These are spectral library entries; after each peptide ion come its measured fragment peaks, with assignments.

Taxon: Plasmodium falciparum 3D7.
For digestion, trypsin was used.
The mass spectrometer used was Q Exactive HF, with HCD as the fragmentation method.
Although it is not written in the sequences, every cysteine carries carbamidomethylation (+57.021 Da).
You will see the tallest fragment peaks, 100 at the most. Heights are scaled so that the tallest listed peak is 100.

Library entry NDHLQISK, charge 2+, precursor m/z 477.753
70.029,5.01 / 70.066,38.76 /
72.081,18.21 / 74.061,10.57 /
84.045,20.35 imm. Q-NH3 / 84.081,100.00 imm. K-NH3 /
86.097,92.06 imm. L/I / 87.056,23.27 a1 /
88.040,18.42 imm. D / 91.477,4.32 /
97.030,4.26 / 98.024,4.31 /
101.071,11.49 imm. Q / 101.107,9.74 imm. K /
102.055,17.41 / 110.072,94.52 imm. H /
120.081,8.49 / 129.092,7.39 /
129.102,99.76 y1-H2O / 130.087,47.10 y1-NH3 /
136.076,15.45 / 141.067,4.24 /
143.117,5.11 / 147.113,62.39 y1 /
148.382,4.39 / 155.081,7.10 /
156.077,9.08 / 157.096,4.29 /
159.077,8.13 / 163.823,4.24 /
175.119,16.89 / 178.053,84.83 /
183.113,4.50 / 184.072,10.20 /
185.056,6.25 / 185.092,4.18 /
186.094,4.85 / 186.124,10.33 /
187.107,12.11 / 188.110,16.95 /
191.082,6.82 / 199.108,5.96 /
200.483,4.68 / 202.082,12.30 a2 /
210.025,6.54 / 216.133,12.76 y2-H2O /
220.646,52.46 / 220.673,20.57 /
223.154,5.30 / 234.144,47.93 y2 /
240.134,5.50 / 242.149,15.35 /
244.129,5.07 / 251.150,18.89 /
253.093,10.64 / 262.151,9.82 /
277.148,5.35 / 292.129,13.96 /
292.601,10.14 / 301.059,7.82 /
347.228,11.32 y3 / 349.126,19.70 b3-H2O /
350.125,10.10 / 354.576,5.26 /
357.125,6.01 / 361.198,9.43 /
362.199,10.23 / 363.216,7.91 y6²⁺ /
363.581,17.21 / 363.721,23.35 /
367.136,25.69 b3 / 379.210,10.27 HLQ internal /
383.098,4.84 / 388.090,5.23 /
391.103,10.28 / 392.145,7.96 /
403.715,9.64 / 414.105,30.88 /
426.223,11.85 / 432.082,29.73 /
452.224,6.11 a4 / 458.269,5.52 /
459.262,7.41 / 461.241,5.17 /
469.746,6.19 / 480.220,11.91 b4 /
496.837,6.64 / 588.372,10.42 y5 /
589.377,21.21 / 592.253,7.20 /
608.282,14.59 b5 / 609.283,24.48 /
610.270,5.24 / 726.432,7.46
Posterior probability: 0.98

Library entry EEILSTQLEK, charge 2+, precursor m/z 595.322
84.045,10.25 imm. E-H2O / 84.081,14.22 imm. K-NH3 /
86.097,100.00 imm. L/I / 87.056,6.43 /
88.040,2.10 / 97.029,2.98 /
101.071,8.20 imm. Q / 102.055,8.13 a1 /
104.053,2.21 / 107.050,2.59 /
110.071,6.68 / 115.087,2.49 /
116.071,4.98 / 120.081,11.17 /
129.066,3.36 / 129.102,12.60 y1-H2O /
130.050,2.48 / 130.086,5.84 y1-NH3 /
132.102,5.14 / 133.044,5.54 /
133.061,13.15 / 136.076,15.27 /
141.102,1.96 / 143.082,2.80 /
143.118,4.03 / 147.076,2.24 /
147.113,8.93 y1 / 155.081,2.38 /
157.097,1.95 / 157.134,4.43 /
159.092,2.53 / 161.092,3.64 ST-CO internal /
167.081,3.28 / 169.097,1.90 /
169.133,2.44 / 171.076,3.93 ST-H2O internal /
171.113,5.48 / 173.129,4.28 LS-CO internal /
175.119,10.52 / 183.113,3.11 LS-H2O internal /
185.092,1.87 / 185.165,8.51 /
187.108,2.18 / 189.087,3.86 ST internal /
195.077,4.27 / 197.128,2.47 /
199.108,2.28 / 199.181,6.79 IL-CO internal /
200.140,2.01 / 201.124,5.85 LS internal /
212.103,2.19 TQ-H2O internal / 213.089,10.36 /
213.159,2.89 / 215.139,4.30 EI-CO internal /
216.099,2.06 / 220.527,4.15 /
220.553,11.40 / 223.107,6.85 /
227.176,2.53 IL internal / 230.114,4.03 TQ internal /
231.097,15.70 a2 / 240.098,2.17 /
240.134,2.72 / 241.081,10.33 b2-H2O /
242.150,2.43 QL internal / 243.135,2.54 EI internal /
258.144,5.31 y2-H2O / 259.092,24.15 b2 /
276.155,4.14 y2 / 279.134,5.51 /
299.136,3.65 STQ-H2O internal / 317.146,4.61 STQ internal /
326.172,5.72 / 354.166,6.40 b3-H2O /
363.022,2.31 / 371.152,2.40 /
371.199,2.00 / 372.177,3.01 b3 /
389.240,7.02 y3 / 430.226,5.93 LSTQ internal /
433.145,2.82 / 517.297,2.82 y4 /
547.211,3.17 / 559.272,2.10 /
583.271,2.47 / 618.346,7.28 y5 /
660.380,2.17 / 705.378,27.05 y6 /
738.361,2.41 / 739.368,5.19 /
774.422,3.61 / 818.463,16.97 y7 /
839.408,2.03 / 840.408,5.28 /
903.457,2.28 / 931.538,4.61 y8 /
932.562,2.24 / 990.493,4.15 /
991.511,3.18 / 1000.441,3.34
Posterior probability: 0.99

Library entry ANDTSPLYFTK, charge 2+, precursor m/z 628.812
87.056,14.98 imm. N / 88.040,9.69 imm. D /
97.028,8.65 / 101.071,15.89 /
102.055,14.50 / 104.053,8.18 /
110.071,27.71 / 112.087,9.55 /
115.087,11.43 / 120.081,56.25 imm. F /
127.039,12.92 / 129.102,70.56 y1-H2O /
130.086,25.39 y1-NH3 / 136.076,64.01 imm. Y /
141.065,62.21 / 141.102,10.05 /
143.118,25.32 / 147.112,52.39 y1 /
152.034,9.10 / 157.097,8.68 SP-CO internal /
158.092,23.86 a2 / 169.060,58.11 b2-NH3 /
171.076,22.22 TS-H2O internal / 171.113,8.62 /
173.128,8.72 / 175.119,45.07 /
183.112,10.99 / 183.149,23.24 PL-CO internal /
185.092,13.02 SP internal / 185.165,27.08 /
186.087,74.37 b2 / 189.087,10.05 TS internal /
197.128,11.84 / 199.071,8.51 DT-H2O internal /
199.180,34.67 / 200.139,8.85 /
201.123,9.97 / 202.083,12.95 ND-CO internal /
211.143,40.14 PL internal / 212.066,7.90 /
213.089,8.08 / 213.159,19.24 /
215.139,9.21 / 217.081,17.16 DT internal /
226.119,8.15 / 227.175,11.66 /
228.134,10.63 / 230.077,27.71 ND internal /
230.149,10.81 y2-H2O / 238.117,7.63 /
241.085,14.20 / 248.160,54.05 y2 /
258.022,9.15 / 260.197,8.92 /
268.091,8.36 / 272.170,41.72 /
280.166,7.97 SPL-H2O internal / 283.103,11.14 b3-H2O /
283.142,8.12 YF-CO internal / 284.087,20.59 b3-NH3 /
286.103,12.85 / 298.174,13.31 SPL internal /
301.114,28.27 b3 / 311.138,10.75 YF internal /
313.112,12.49 / 339.129,11.35 /
357.139,10.46 / 358.214,8.72 /
367.124,18.41 / 374.207,38.40 PLY internal /
377.219,8.52 y3-H2O / 384.152,7.73 b4-H2O /
384.717,9.46 y6²⁺ / 385.134,9.60 b4-NH3 /
393.297,15.20 / 395.228,62.74 y3 /
399.659,7.79 / 436.143,10.18 /
454.153,11.16 / 461.241,14.01 SPLY internal /
493.284,9.23 / 521.275,12.70 PLYF internal /
542.221,9.36 / 542.726,10.35 /
558.291,57.08 y4 / 608.306,8.77 /
622.319,8.52 PLYFT internal / 671.375,10.82 y5 /
748.865,8.31 / 768.427,100.00 y6 /
799.443,10.68 / 800.451,18.55 /
837.445,9.41 y7-H2O / 855.457,51.03 y7 /
875.441,10.70 / 932.477,32.98 /
956.504,25.73 y8 / 1031.530,15.22 /
1045.561,24.91 / 1071.532,29.08 y9
Posterior probability: 0.99

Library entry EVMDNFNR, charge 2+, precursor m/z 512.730
72.081,34.40 imm. V / 74.061,7.24 /
84.045,14.33 imm. E-H2O / 84.081,9.79 /
86.097,40.01 / 87.056,18.32 imm. N /
88.040,4.74 imm. D / 98.025,1.96 /
101.071,6.94 / 102.055,14.47 a1 /
104.053,92.04 imm. M / 110.072,7.65 /
112.087,4.85 imm. R-NH3 / 115.050,2.28 /
115.087,2.68 / 119.050,2.50 /
120.081,9.61 imm. F / 127.050,2.35 /
129.066,4.20 / 129.103,9.19 /
130.086,3.75 / 132.077,2.50 /
133.043,3.59 / 133.061,34.52 /
136.076,65.82 / 138.092,4.81 /
147.076,3.87 / 147.113,4.38 /
153.024,2.06 / 155.082,1.99 /
155.118,3.99 / 156.102,6.75 /
157.060,2.40 / 158.093,5.84 y1-NH3 /
159.076,5.17 / 160.043,2.62 /
172.072,4.05 / 172.108,3.81 /
173.056,8.04 / 175.072,2.10 /
175.119,22.66 y1 / 183.113,55.66 /
183.131,3.50 / 185.164,8.27 /
186.087,2.88 / 186.125,2.05 /
187.143,8.10 / 190.082,6.50 /
201.070,3.48 / 201.123,100.00 a2 /
203.120,2.97 / 204.098,2.82 /
211.107,12.32 b2-H2O / 213.158,3.15 /
215.139,5.96 / 219.080,3.95 MD-CO internal /
219.844,3.57 / 219.870,31.93 /
226.120,1.97 / 229.118,12.26 b2 /
230.077,5.89 DN internal / 234.123,3.00 NF-CO internal /
244.130,2.52 / 247.076,9.00 MD internal /
255.108,3.99 / 255.144,2.04 /
262.118,4.91 NF internal / 272.135,9.63 y2-NH3 /
273.119,3.33 / 283.140,23.55 /
289.162,9.02 y2 / 290.772,1.92 /
291.130,1.93 / 294.273,2.09 /
302.583,2.40 / 320.120,3.32 /
321.666,3.85 / 342.147,2.92 b3-H2O /
361.117,5.00 MDN internal / 368.230,3.11 /
396.225,4.13 / 419.203,5.32 y3-NH3 /
436.228,16.48 y3 / 463.238,2.12 /
516.222,3.52 / 533.247,10.51 y4-NH3 /
550.273,58.11 y4 / 630.264,2.43 /
631.254,3.39 / 647.288,2.95 y5-H2O /
648.276,12.61 y5-NH3 / 649.270,3.48 /
665.300,56.88 y5 / 676.271,2.89 /
778.334,3.13 y6-H2O / 779.311,8.37 y6-NH3 /
796.341,57.32 y6 / 806.312,2.32 /
811.391,2.83 / 960.963,1.85
Posterior probability: 0.99